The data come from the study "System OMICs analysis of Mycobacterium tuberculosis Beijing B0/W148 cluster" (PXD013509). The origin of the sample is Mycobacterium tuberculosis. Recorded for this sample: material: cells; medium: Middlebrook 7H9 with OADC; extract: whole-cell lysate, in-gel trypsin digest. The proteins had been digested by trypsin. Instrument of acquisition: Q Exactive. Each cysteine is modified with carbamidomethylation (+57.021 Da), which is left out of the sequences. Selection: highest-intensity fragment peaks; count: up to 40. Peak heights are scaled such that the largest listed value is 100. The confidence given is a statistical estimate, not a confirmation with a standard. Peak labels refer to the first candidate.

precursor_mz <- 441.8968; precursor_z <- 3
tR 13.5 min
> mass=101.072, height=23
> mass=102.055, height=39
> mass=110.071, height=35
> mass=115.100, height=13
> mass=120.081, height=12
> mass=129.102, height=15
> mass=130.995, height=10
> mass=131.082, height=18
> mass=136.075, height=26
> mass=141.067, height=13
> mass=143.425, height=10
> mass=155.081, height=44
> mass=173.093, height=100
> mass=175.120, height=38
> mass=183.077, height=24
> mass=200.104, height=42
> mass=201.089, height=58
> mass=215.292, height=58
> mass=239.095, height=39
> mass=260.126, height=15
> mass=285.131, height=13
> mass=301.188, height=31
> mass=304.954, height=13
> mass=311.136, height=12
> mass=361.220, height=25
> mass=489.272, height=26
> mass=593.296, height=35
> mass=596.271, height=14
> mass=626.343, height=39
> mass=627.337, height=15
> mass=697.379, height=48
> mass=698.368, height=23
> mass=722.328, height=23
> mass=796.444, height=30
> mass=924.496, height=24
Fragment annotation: 175.12 [y1+ +R] | 361.22 [y3+ +VS] | 489.27 [y4+ +Q] | 626.34 [y5+ +H] | 697.38 [y6+ +A] | 796.44 [y7+ +V] | 924.50 [y8+ +Q] | 201.09 [b2+ +AE] | 183.08 [b2-H2O+] | 173.09 [a2+] | 200.10 [internal AQ] | 101.07 [immonium Q] | 102.06 [immonium E] | 110.07 [immonium H]
Candidate: AEAQQVAHQVSR (prob. 99%)
Error: -0.4 ppm
Cleavages seen: 8 of 11
Measured neutral mass: 1322.669 Da